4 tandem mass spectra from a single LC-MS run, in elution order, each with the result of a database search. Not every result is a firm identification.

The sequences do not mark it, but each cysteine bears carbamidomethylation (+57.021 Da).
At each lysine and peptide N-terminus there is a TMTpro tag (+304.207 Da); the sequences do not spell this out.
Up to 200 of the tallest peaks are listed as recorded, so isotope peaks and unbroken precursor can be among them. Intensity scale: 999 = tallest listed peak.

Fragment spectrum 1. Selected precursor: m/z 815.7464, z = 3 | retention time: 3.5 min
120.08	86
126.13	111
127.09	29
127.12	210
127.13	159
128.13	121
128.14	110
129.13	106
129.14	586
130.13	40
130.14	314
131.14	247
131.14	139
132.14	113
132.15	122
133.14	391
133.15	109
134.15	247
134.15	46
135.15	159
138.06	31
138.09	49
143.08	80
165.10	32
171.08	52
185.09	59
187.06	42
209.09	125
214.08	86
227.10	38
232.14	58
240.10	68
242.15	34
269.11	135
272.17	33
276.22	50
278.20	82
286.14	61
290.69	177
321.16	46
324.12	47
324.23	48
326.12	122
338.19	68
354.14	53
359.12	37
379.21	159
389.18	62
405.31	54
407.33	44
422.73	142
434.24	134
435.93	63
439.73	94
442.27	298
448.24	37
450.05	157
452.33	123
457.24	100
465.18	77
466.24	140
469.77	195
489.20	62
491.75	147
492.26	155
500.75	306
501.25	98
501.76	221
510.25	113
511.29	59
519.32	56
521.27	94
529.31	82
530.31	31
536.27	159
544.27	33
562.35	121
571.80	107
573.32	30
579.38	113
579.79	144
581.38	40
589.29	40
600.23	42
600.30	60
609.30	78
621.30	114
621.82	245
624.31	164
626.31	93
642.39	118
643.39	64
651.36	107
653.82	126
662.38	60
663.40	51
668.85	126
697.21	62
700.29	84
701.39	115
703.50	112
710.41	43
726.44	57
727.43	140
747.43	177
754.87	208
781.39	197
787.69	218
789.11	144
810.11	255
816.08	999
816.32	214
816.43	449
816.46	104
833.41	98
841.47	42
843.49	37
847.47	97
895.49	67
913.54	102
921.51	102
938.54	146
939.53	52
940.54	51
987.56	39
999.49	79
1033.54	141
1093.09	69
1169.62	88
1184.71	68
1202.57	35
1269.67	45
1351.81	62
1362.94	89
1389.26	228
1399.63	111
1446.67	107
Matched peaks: 579.38 -> y_2 +QK | 726.44 -> y_3 +F | 841.47 -> y_4 +D | 938.54 -> y_5 +P | 469.77 -> y_5^2 | 1269.67 -> y_8 +TTE | 442.27 -> b_1 +H | 529.31 -> b_2 +S | 642.39 -> b_3 +L | 379.21 -> b_4^2 +N[+0.9840] | 422.73 -> b_5^2 +S | 466.24 -> b_6^2 +S | 562.35 -> y_2-NH3 | 921.51 -> y_5-NH3 | 511.29 -> b_2-H2O | 457.24 -> b_6-H2O^2 | 500.75 -> b_7-H2O^2 | 536.27 -> b_8-H2O^2 | 579.79 -> b_9-H2O^2 | 489.20 -> int EPDF | 120.08 -> imm. F | 126.13 -> reporter ion | 127.12 -> reporter ion | 127.13 -> reporter ion | 128.13 -> reporter ion | 128.14 -> reporter ion | 129.13 -> reporter ion | 129.14 -> reporter ion | 130.13 -> reporter ion | 130.14 -> reporter ion | 131.14 -> reporter ion | 131.14 -> reporter ion | 132.14 -> reporter ion | 132.15 -> reporter ion | 133.14 -> reporter ion | 133.15 -> reporter ion | 134.15 -> reporter ion | 134.15 -> reporter ion | 135.15 -> reporter ion | 501.25 -> b_7-H2O^2 iso1 | 530.31 -> b_2 iso1 | 643.39 -> b_3 iso1
First choice: HSLN[+0.9840]SSSASTTEPDFQK (confidence 98%)
Formula: C92[13C]14H167N23[15N]4O38
Theoretical neutral mass: 2444.2316 Da

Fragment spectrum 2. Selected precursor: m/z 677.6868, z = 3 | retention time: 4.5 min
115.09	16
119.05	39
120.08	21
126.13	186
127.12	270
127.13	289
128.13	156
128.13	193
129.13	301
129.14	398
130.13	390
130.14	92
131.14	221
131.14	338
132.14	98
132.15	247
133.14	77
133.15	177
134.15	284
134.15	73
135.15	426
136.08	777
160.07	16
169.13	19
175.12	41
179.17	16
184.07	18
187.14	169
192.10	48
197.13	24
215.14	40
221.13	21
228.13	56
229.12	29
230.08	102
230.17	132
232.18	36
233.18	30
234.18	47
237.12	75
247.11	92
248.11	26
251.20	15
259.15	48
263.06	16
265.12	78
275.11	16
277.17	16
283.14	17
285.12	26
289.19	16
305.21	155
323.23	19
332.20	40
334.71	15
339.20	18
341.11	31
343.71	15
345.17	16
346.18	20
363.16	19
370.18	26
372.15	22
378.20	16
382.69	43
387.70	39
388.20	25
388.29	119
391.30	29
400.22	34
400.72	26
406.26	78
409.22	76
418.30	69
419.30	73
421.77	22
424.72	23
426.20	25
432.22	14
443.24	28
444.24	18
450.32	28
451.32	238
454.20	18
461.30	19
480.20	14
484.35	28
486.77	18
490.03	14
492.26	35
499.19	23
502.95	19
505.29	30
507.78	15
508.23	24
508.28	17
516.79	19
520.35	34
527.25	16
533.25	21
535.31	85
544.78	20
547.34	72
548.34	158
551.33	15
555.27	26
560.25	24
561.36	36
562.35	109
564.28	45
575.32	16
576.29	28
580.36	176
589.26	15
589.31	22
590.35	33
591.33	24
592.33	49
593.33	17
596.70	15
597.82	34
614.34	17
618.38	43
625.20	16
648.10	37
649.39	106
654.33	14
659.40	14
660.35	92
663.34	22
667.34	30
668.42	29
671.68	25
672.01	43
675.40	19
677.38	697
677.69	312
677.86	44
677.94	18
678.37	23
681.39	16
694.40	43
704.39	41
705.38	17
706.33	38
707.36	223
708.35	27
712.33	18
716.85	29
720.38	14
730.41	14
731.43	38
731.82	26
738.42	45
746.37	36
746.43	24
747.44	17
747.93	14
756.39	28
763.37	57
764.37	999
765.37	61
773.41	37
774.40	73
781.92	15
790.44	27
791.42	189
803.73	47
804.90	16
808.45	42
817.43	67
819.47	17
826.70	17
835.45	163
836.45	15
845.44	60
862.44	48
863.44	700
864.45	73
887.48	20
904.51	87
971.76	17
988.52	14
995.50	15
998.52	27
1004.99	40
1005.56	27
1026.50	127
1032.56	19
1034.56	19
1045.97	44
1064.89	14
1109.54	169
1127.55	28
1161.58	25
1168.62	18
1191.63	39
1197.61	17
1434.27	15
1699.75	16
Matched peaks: 451.32 -> y_1 +K | 580.36 -> y_2 +E | 694.40 -> y_3 +N | 791.42 -> y_4 +N[-17.0265] | 904.51 -> y_5 +L | 1005.56 -> y_6 +T | 1168.62 -> y_7 +Y | 720.38 -> y_10^2 +DGV | 406.26 -> b_1 +T | 535.31 -> b_2 +E | 592.33 -> b_3 +G | 707.36 -> b_4 +D | 764.37 -> b_5 +G | 863.44 -> b_6 +V | 1026.50 -> b_7 +Y | 1127.55 -> b_8 +T | 562.35 -> y_2-H2O | 773.41 -> y_4-H2O | 774.40 -> y_4-NH3 | 387.70 -> y_4-NH3^2 | 887.48 -> y_5-NH3 | 988.52 -> y_6-NH3 | 576.29 -> y_7-NH3^2 | 804.90 -> y_12-NH3^2 | 746.37 -> b_5-H2O | 845.44 -> b_6-H2O | 1109.54 -> b_8-H2O | 835.45 -> a_6 | 671.68 -> precursor-H2O^3 | 672.01 -> precursor-NH3^3 | 677.69 -> precursor^3 | 187.14 -> int TL-CO | 197.13 -> int TL-H2O | 215.14 -> int TL | 237.12 -> int YT-CO | 247.11 -> int YT-H2O | 265.12 -> int YT | 341.11 -> int N[-17.0265]NE | 426.20 -> int TLN[-17.0265]N | 454.20 -> int LN[-17.0265]NE | 136.08 -> imm. Y | 305.21 -> cleaved tag | 126.13 -> reporter ion | 127.12 -> reporter ion | 127.13 -> reporter ion | 128.13 -> reporter ion | 128.13 -> reporter ion | 129.13 -> reporter ion | 129.14 -> reporter ion | 130.13 -> reporter ion | 130.14 -> reporter ion | 131.14 -> reporter ion | 131.14 -> reporter ion | 132.14 -> reporter ion | 132.15 -> reporter ion | 133.14 -> reporter ion | 133.15 -> reporter ion | 134.15 -> reporter ion | 134.15 -> reporter ion | 135.15 -> reporter ion | 248.11 -> int YT-H2O iso1 | 388.20 -> y_4-NH3^2 iso1 | 765.37 -> b_5 iso1 | 836.45 -> a_6 iso1 | 864.45 -> b_6 iso1
First choice: TEGDGVYTLN[-17.0265]NEK (confidence 60%) / TEGDGVYTLNN[-17.0265]EK (confidence 15%)
These differ only in where the modification sits.

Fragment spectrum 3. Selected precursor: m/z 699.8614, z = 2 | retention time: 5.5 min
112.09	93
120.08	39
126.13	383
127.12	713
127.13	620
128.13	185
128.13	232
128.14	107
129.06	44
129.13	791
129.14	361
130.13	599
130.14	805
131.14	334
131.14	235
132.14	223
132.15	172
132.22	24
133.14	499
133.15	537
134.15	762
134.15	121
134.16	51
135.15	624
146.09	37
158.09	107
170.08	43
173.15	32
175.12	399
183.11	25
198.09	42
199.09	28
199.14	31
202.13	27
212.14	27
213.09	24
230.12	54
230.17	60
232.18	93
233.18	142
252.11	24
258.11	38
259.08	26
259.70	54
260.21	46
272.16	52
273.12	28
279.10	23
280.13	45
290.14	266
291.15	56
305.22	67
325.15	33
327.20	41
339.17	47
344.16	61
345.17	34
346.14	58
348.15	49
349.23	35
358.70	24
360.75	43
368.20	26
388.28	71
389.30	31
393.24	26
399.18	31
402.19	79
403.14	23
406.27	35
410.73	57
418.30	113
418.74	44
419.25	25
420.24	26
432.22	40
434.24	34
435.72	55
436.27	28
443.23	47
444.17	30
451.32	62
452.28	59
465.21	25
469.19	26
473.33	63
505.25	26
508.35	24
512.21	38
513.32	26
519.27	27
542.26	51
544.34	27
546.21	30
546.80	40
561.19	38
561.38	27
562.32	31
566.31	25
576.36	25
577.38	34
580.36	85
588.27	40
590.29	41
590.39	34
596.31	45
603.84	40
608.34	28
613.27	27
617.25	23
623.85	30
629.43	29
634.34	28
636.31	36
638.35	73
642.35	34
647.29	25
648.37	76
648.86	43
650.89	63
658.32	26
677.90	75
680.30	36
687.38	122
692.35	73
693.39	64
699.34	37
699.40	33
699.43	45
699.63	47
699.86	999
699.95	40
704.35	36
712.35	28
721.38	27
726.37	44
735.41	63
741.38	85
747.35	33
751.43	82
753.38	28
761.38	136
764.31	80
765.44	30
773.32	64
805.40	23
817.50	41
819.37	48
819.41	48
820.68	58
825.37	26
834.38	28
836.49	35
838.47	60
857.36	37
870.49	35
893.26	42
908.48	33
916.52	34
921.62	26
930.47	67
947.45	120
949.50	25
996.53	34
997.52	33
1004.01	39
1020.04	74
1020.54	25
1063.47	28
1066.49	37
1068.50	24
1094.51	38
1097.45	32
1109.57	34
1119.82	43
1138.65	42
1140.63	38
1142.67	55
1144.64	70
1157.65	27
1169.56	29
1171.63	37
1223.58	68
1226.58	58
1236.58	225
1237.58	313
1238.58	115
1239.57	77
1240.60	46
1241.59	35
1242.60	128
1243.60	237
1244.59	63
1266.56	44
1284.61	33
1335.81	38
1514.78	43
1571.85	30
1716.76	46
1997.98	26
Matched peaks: 175.12 -> y_1 +R | 290.14 -> y_2 +N[+0.9840] | 432.22 -> y_4 +AA | 761.38 -> y_7 +LSE | 947.45 -> y_9 +AD | 452.28 -> b_1 +F | 638.35 -> b_3 +AD | 751.43 -> b_4 +L | 838.47 -> b_5 +S | 1109.57 -> b_8 +EAA | 158.09 -> y_1-NH3 | 273.12 -> y_2-NH3 | 344.16 -> y_3-NH3 | 949.50 -> b_6-H2O | 699.86 -> precursor^2 | 258.11 -> int AAN[+0.9840] | 112.09 -> imm. R-NH3 | 120.08 -> imm. F | 126.13 -> reporter ion | 127.12 -> reporter ion | 127.13 -> reporter ion | 128.13 -> reporter ion | 128.13 -> reporter ion | 128.14 -> reporter ion | 129.13 -> reporter ion | 129.14 -> reporter ion | 130.13 -> reporter ion | 130.14 -> reporter ion | 131.14 -> reporter ion | 131.14 -> reporter ion | 132.14 -> reporter ion | 132.15 -> reporter ion | 133.14 -> reporter ion | 133.15 -> reporter ion | 134.15 -> reporter ion | 134.15 -> reporter ion | 134.16 -> reporter ion | 135.15 -> reporter ion
First choice: FADLSEAAN[+0.9840]R (confidence 99%)
Formula: C54[13C]7H96N14[15N]2O21
Theoretical neutral mass: 1397.7111 Da

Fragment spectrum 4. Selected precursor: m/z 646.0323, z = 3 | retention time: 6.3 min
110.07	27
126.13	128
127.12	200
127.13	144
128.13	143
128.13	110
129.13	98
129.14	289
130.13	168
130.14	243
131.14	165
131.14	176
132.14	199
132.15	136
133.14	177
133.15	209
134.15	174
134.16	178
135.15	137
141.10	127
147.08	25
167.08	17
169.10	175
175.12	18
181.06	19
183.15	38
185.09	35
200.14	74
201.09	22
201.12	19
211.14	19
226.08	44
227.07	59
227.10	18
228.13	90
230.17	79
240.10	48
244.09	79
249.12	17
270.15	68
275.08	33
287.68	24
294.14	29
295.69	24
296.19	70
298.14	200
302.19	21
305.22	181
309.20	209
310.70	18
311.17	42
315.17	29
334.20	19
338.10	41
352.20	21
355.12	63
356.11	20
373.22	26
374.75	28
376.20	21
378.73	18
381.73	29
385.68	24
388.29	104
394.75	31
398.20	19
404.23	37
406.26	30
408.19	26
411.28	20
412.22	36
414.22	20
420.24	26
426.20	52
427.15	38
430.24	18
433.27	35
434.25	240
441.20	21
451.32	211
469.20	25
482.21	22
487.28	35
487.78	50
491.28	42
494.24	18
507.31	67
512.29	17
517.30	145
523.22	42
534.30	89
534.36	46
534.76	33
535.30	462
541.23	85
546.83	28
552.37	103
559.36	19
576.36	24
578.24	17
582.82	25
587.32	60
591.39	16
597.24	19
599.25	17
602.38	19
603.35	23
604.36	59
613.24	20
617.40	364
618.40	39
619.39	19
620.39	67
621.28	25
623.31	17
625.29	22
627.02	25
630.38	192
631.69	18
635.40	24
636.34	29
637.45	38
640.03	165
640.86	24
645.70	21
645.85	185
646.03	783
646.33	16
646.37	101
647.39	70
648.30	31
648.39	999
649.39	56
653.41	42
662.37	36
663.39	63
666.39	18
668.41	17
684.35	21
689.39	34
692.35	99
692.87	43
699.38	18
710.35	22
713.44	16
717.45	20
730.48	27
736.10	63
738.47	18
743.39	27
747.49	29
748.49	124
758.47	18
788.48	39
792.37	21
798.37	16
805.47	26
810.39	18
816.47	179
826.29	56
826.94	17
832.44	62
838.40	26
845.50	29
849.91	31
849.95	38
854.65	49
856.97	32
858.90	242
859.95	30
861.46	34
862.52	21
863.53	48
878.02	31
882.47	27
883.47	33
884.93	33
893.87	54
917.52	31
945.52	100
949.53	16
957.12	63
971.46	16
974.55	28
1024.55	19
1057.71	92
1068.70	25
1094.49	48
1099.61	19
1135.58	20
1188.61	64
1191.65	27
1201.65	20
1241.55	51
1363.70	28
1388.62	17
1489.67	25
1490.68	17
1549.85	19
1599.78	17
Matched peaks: 451.32 -> y_1 +K | 635.40 -> y_3 +T[-18.0106]T | 748.49 -> y_4 +L | 374.75 -> y_4^2 | 1191.65 -> y_8 | 430.24 -> y_9^3 +P | 434.25 -> b_1 +E | 535.30 -> b_2 +T | 648.39 -> b_3 +L | 816.47 -> b_5 +PA | 945.52 -> b_6 +E | 1188.61 -> b_8 +QD | 534.36 -> y_2-H2O | 617.40 -> y_3-H2O | 309.20 -> y_3-H2O^2 | 730.48 -> y_4-H2O | 845.50 -> y_5-H2O | 974.55 -> y_6-NH3 | 487.28 -> y_6-H2O^2 | 487.78 -> y_6-NH3^2 | 587.32 -> y_8-H2O^2 | 636.34 -> y_9-NH3^2 | 517.30 -> b_2-H2O | 630.38 -> b_3-H2O | 406.26 -> a_1 | 507.31 -> a_2 | 620.39 -> a_3 | 788.48 -> a_5 | 917.52 -> a_6 | 640.03 -> precursor-H2O^3 | 646.03 -> precursor^3 | 141.10 -> int PA-CO | 167.08 -> int T[-18.0106]T-H2O | 169.10 -> int PA | 183.15 -> int LP-CO | 185.09 -> int T[-18.0106]T | 201.09 -> int AE | 211.14 -> int LP | 244.09 -> int QD | 298.14 -> int PAE | 426.20 -> int PAEQ | 541.23 -> int PAEQD | 305.22 -> cleaved tag | 126.13 -> reporter ion | 127.12 -> reporter ion | 127.13 -> reporter ion | 128.13 -> reporter ion | 128.13 -> reporter ion | 129.13 -> reporter ion | 129.14 -> reporter ion | 130.13 -> reporter ion | 130.14 -> reporter ion | 131.14 -> reporter ion | 131.14 -> reporter ion | 132.14 -> reporter ion | 132.15 -> reporter ion | 133.14 -> reporter ion | 133.15 -> reporter ion | 134.15 -> reporter ion | 134.16 -> reporter ion | 135.15 -> reporter ion | 618.40 -> y_3-H2O iso1 | 646.37 -> precursor^3 iso1 | 649.39 -> b_3 iso1
First choice: ETLPAEQDLT[-18.0106]TK (confidence 45%) / ETLPAEQDLTT[-18.0106]K (confidence 15%)
These differ only in where the modification sits.

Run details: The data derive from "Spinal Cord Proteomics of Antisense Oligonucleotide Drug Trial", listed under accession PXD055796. The sample was prepared from Homo sapiens. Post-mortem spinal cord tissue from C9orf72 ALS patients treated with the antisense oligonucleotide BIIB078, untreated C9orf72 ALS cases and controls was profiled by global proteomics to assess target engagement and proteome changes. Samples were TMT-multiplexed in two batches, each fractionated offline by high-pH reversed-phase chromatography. Recorded for this sample: run type: fraction series; material: spinal cord tissue; extract: high-pH reversed-phase peptide fraction; fraction: 58. Digestion protease: trypsin. The fragmentation method was HCD, and the measurements were made on Orbitrap Astral.